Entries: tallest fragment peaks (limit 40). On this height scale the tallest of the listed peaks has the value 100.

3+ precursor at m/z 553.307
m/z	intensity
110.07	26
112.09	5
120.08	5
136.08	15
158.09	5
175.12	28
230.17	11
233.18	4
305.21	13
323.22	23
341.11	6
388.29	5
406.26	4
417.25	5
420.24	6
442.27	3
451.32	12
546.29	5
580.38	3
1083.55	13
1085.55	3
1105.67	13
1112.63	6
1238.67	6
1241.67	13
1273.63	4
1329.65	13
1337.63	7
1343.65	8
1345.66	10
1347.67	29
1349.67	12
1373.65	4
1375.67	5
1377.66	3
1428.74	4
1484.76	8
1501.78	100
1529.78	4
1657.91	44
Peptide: (+304.21)-DK(+304.21)MEEIER
Confidence in the match: very likely
Could also be: n/a
Modifications: a TMTpro tag on the N-terminus and a TMTpro tag on K2
Chemical formula: C58[13C]14H122N14[15N]4O23S
Bonds covered: 4 of 7
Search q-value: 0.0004
From protein: Structural maintenance of chromosomes protein (SMC3, A0A9F2WI87)
Protein positions: 265-272
Organism: Python bivittatus
Marked peaks:
1657.91	prec
175.12	y1
305.21	tag ion
1241.67	b5
1238.67	y7
1112.63	b4
420.24	b1
112.09	Imm-R-NH3
546.29	y4
417.25	y3
158.09	y1-NH3

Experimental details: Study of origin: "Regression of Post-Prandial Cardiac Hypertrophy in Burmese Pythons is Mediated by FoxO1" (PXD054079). The sample was prepared from Python bivittatus. Proteolysis was carried out with trypsin. Spectra were acquired on Q Exactive HF-X. Multiply charged fragments may be listed at their singly charged m/z, since the data were charge-deconvoluted.